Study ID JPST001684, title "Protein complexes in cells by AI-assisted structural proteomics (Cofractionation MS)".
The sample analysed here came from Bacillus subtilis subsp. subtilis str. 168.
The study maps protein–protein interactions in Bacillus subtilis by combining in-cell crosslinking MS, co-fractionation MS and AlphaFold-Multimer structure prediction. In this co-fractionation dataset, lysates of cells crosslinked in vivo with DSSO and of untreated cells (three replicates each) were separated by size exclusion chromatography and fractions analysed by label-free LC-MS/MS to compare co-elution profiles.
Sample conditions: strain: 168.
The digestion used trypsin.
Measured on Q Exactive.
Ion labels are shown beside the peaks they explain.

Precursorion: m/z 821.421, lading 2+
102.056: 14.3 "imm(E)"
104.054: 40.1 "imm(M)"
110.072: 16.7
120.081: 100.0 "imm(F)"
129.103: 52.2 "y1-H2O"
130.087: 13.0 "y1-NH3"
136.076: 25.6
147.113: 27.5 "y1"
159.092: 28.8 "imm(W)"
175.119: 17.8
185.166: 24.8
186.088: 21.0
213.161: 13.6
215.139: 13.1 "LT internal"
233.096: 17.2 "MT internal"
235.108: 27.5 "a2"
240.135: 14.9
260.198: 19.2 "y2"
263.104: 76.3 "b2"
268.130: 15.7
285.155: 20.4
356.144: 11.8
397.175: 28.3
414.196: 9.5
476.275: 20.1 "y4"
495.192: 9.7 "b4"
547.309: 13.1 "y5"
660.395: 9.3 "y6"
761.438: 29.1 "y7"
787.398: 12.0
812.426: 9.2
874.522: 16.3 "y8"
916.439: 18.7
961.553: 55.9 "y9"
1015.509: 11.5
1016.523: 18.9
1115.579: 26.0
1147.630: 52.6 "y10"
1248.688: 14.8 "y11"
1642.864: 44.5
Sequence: FDMTWSLTLASELK
Confidence: good, 90%
Modifications: none
Formula: C75H116N16O23S
Theoretical neutral mass: 1640.8120 Da
Matched intensity: 64%
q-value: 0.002
Protein: Formyltetrahydrofolate deformylase (purU, O34990)
Protein positions: 91-104
Species: Bacillus subtilis
Neutral mass: 1640.827 Da